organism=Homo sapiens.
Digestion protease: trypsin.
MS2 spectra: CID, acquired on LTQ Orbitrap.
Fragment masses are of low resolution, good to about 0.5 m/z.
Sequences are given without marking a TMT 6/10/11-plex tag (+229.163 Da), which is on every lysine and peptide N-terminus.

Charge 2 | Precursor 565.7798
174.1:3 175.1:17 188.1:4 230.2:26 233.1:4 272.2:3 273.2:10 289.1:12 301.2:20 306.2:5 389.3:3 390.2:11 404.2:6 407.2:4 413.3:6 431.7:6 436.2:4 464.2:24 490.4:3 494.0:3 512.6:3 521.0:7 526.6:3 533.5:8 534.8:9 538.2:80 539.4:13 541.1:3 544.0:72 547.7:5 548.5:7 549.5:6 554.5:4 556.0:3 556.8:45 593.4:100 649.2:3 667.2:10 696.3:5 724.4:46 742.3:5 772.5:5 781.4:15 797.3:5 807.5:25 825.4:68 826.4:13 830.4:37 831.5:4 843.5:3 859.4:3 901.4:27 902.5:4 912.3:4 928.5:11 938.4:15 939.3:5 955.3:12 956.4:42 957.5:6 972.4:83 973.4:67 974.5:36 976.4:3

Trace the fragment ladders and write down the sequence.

Precursor (2+) at m/z 565.7798: neutral mass 1129.545 Da.

y ions, from the C-terminus, starting at water plus a proton (19.018):
y1 175.1: +156.1 = R
y2 306.2: +131.1 = M
y3 407.2: +101.0 = T
y4 538.2: +131.0 = M
y5 667.2: +129.0 = E
y6 830.4: +163.2 = Y
MH+ - last y ion: 300.2 = A with the terminal +229.16

b series, read from the N-terminus, beginning at a proton (1.007):
b1 301.2: +300.2 = A with the terminal +229.16
b2 464.2: +163.0 = Y
b3 593.4: +129.2 = E
b4 724.4: +131.0 = M
b5 825.4: +101.0 = T
b6 956.4: +131.0 = M
How far from the last b ion to MH+ minus water? 156.1 = R

The peptide in the match is AYEMTMR, at 1129.546 Da by calculation.

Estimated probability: 99%
Peak labels:
y1: 175.1
a1: 273.2
y2-NH3: 289.1
b1: 301.2
y2: 306.2
y3-NH3: 390.2
y3: 407.2
a2: 436.2
b2: 464.2
y4: 538.2
y4 13C: 539.4
prec-H2O^2+: 556.8
b3: 593.4
y5-H2O: 649.2
y5: 667.2
b4: 724.4
b5-H2O: 807.5
b5: 825.4
b5 13C: 826.4
y6: 830.4
y6 13C: 831.5
b6-H2O: 938.4
b6-H2O 13C: 939.3
b6: 956.4
b6 13C: 957.5